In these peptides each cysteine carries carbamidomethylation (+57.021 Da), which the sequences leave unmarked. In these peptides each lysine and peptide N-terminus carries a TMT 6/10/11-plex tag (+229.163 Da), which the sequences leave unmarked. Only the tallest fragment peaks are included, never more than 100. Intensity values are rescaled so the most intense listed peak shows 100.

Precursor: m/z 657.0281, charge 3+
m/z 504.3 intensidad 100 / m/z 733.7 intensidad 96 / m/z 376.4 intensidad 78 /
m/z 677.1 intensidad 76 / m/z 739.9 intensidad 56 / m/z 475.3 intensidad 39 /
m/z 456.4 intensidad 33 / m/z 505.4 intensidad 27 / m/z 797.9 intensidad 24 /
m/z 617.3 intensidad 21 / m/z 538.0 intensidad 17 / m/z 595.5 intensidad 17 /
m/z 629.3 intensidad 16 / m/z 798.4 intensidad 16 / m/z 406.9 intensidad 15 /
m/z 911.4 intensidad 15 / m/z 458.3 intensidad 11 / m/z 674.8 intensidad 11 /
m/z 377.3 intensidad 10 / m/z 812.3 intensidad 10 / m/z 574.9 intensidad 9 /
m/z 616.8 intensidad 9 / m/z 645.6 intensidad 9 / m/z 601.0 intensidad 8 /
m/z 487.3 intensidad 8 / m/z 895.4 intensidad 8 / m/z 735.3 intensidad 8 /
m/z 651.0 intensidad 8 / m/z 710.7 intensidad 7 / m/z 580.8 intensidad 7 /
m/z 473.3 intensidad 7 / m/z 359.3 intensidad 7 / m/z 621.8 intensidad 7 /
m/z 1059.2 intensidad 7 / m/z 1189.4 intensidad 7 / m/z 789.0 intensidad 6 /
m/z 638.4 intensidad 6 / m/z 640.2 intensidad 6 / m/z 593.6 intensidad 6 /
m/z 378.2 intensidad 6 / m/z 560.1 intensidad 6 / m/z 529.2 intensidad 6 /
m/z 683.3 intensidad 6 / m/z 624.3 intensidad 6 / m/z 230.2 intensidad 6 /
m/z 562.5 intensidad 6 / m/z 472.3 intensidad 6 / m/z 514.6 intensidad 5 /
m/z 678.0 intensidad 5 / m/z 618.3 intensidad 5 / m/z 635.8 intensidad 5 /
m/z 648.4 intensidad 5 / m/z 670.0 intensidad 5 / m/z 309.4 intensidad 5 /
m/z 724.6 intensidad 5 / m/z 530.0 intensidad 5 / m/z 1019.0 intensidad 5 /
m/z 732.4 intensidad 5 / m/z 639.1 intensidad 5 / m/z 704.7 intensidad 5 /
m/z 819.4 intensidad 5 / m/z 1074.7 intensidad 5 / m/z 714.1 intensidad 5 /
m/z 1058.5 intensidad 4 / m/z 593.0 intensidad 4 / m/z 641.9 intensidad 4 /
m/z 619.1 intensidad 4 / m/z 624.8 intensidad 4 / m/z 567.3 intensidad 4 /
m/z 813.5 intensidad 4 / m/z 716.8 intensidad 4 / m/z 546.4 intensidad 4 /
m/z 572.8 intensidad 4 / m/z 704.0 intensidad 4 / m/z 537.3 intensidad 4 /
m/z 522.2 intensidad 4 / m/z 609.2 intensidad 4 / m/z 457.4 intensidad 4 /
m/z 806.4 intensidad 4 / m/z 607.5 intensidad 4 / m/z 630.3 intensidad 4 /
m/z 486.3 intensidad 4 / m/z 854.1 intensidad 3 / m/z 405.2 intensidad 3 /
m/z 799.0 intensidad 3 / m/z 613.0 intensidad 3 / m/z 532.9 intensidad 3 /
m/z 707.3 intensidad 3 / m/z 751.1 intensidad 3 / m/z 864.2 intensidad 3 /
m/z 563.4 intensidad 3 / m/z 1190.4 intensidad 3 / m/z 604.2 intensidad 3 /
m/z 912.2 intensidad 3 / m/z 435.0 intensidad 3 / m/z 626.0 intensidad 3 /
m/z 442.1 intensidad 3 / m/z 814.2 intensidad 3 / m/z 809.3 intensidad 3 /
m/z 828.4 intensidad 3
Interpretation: EVPQEVYDYLQK
Probability: 99%
Error: +0.8 ppm; Cleavages seen: 9 of 11; Neutral mass: 1968.062 Da; Peptide ends: one end was not made by the enzyme
Interpreted peaks: y1 (376.4); y2 (504.3); y3 (617.3); y5 (895.4); y6 (1058.5); b2 (458.3); b4 (683.3); b5 (812.3); b5++ (406.9); b6 (911.4); b6++ (456.4); b7++ (538.0); b8 (1189.4); b8++ (595.5); b9++ (677.1); b10++ (733.7); y1 M+1 (377.3); y2 M+1 (505.4); y3 M+1 (618.3); b6 M+1 (912.2); b8 M+1 (1190.4)

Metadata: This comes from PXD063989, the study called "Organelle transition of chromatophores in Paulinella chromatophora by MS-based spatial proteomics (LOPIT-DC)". Origin (species): Paulinella chromatophora. The sample: material: cells; channels: 10 differential centrifugation fractions plus whole cell lysate. Digested with trypsin. Measured on Orbitrap Fusion Lumos (CID). Fragment masses are of low resolution, good to about 0.5 m/z.